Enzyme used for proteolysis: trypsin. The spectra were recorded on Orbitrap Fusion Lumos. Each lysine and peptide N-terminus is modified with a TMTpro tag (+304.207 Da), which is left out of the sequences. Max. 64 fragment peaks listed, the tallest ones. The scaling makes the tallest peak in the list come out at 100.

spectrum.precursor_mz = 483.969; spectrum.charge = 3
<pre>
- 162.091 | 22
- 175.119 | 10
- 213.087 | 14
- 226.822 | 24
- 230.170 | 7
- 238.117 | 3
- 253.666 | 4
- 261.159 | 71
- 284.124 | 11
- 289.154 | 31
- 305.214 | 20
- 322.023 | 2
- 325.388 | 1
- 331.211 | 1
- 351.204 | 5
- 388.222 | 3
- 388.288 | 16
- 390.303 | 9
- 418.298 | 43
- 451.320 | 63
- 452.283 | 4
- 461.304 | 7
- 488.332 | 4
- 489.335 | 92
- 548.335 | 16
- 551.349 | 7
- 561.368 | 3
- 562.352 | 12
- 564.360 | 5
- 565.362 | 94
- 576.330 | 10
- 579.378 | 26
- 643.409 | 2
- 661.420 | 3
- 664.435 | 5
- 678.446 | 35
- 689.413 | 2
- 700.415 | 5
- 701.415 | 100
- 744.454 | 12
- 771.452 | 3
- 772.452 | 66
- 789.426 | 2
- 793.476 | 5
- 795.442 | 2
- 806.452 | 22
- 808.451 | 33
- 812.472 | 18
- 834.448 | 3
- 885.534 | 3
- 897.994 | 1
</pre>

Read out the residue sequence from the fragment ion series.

The precursor ion (m/z 483.969, charge 3+) has a neutral mass of 1448.885 Da.

Reading from the C-terminal end, the y series starts at water plus a proton (19.018):
y1 451.320: +432.302 = K(+304.21)
y2 565.362: +114.042 = N
y3 678.446: +113.084 = L/I
From the last y ion to the intact peptide (MH+): 771.45 = a gap, left open

b ions read from the N-terminal end; the starting point is a proton (1.007):
b1 418.298: +417.291 = L/I with the terminal +304.21
b2 489.335: +71.037 = A
b4 701.415: +212.080 = perhaps D + P (order unknown)
b5 772.452: +71.037 = A
b6 885.534: +113.082 = L/I
Final b -> MH+ less water: 546.35 = perhaps K(+304.21) + N (order unknown)

That gives LA[212.080 Da]ALNK; these steps do not settle the rest. Each L may be isoleucine.

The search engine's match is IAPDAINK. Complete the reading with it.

PD weighs 212.080, for the gap of 212.080.
The peptide's calculated mass is 1448.885 Da.

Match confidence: confident
Peak annotations: 701.415: b4, 565.362: y2, 489.335: b2, 772.452: b5, 451.320: y1, 418.298: b1, 678.446: y3, 305.214: intact tag, 548.335: y2-NH3, 213.087: internal-PD, 744.454: a5, 284.124: internal-APD, 390.303: a1, 885.534: b6, 661.420: y3-NH3, 331.211: y3-NH3²⁺